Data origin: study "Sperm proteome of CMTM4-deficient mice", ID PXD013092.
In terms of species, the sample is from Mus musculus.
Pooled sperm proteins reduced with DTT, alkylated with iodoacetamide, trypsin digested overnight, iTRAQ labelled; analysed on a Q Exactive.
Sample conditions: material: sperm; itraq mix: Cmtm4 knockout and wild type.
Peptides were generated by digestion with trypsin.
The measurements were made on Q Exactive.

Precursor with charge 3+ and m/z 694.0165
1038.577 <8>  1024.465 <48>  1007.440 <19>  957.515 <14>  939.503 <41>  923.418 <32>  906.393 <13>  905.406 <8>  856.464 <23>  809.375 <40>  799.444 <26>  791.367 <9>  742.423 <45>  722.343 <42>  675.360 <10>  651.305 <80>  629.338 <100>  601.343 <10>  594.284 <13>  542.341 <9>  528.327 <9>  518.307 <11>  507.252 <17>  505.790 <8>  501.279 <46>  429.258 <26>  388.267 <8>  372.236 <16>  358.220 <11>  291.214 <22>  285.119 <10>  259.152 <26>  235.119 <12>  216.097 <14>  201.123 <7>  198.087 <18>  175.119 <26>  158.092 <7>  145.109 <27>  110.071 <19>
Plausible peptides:
1. [+144.1021]-NLEQLGGTVTNSAGSGTSSR - 0.99
Modifications: an iTRAQ 4-plex tag on the N-terminus
Chemical formula: C80[13C]3H142N27[15N]O34
Explained intensity: 83%
Bonds covered: 16 of 19
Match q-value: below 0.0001
Protein match: Syntaxin-binding protein 2 (Stxbp2, Q64324)
Taxon: Mus musculus
Measured neutral mass: 2079.028 Da
Residues whose order the peaks leave open: G16-S19
Matched peaks:
ion	m/z
tag ion	145.11
y1-NH3	158.09
y1	175.12
internal TN-H2O	198.09
internal TV	201.12
internal TN	216.10
b1	259.15
b2	372.24
b3	501.28
y5	507.25
y6	594.28
a4	601.34
b4	629.34
y7	651.31
y8	722.34
b5	742.42
y9-H2O	791.37
b6	799.44
y9	809.38
b7	856.46
y10-H2O	905.41
y10-NH3	906.39
y10	923.42
b8-H2O	939.50
b8	957.52
y11-NH3	1007.44
y11	1024.47
b9-H2O	1038.58